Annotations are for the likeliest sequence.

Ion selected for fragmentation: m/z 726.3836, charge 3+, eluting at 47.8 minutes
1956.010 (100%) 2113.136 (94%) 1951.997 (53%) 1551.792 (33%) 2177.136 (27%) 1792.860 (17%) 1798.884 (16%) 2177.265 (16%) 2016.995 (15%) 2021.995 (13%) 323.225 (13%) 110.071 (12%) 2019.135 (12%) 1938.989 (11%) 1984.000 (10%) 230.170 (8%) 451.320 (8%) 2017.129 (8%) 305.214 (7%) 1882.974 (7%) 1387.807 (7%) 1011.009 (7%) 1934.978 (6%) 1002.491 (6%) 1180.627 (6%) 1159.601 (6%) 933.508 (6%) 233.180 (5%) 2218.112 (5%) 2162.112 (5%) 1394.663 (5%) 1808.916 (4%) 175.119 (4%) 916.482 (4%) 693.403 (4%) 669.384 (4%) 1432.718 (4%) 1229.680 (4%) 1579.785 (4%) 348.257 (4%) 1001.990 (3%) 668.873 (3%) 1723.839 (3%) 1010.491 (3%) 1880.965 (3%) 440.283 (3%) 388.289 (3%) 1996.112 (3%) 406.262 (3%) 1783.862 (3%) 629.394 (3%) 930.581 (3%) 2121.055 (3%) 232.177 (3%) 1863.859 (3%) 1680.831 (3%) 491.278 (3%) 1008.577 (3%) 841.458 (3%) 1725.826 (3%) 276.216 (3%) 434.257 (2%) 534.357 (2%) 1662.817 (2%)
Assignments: 451.320 -> y1+; 406.262 -> b1+; 933.508 -> b5+; 1159.601 -> b7+; 1432.718 -> b9+; 1579.785 -> b10+; 534.357 -> y2-CH4SO+; 841.458 -> y4-CH4SO+; 916.482 -> b5-NH3+; 1662.817 -> b11-CH4SO+; 1551.792 -> a10+; 2177.136 -> prec+; 305.214 -> tag ion
Candidate: [+304.2071]-TQQDRPEIC[+57.0215]FM[+15.9949]K[+304.2071] (confidence 90%)
Modifications: a TMTpro tag on the N-terminus, carbamidomethylation on C9, oxidation on M11 and a TMTpro tag on K12; Molecular formula: C81[13C]14H155N21[15N]4O28S2; Calculated mass: 2176.1266 Da; Mass error: +1.1 ppm; Intensity explained: 17%; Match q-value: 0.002; From protein: Calcium-transporting ATPase type 2C member 1 (Atp2c1, Q64566); Stretches of unproven order: Q2-R5, P6-E7, I8-C9

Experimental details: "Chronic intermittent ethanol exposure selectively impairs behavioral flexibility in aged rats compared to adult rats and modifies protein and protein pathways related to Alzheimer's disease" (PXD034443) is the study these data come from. organism=Rattus norvegicus. Experimental condition: material: hippocampus; time: aged (70 weeks old at start); tmt mix: ethanol gavage and water gavage rats; fraction: 1. The protease here was trypsin. The instrument used was Q Exactive HF.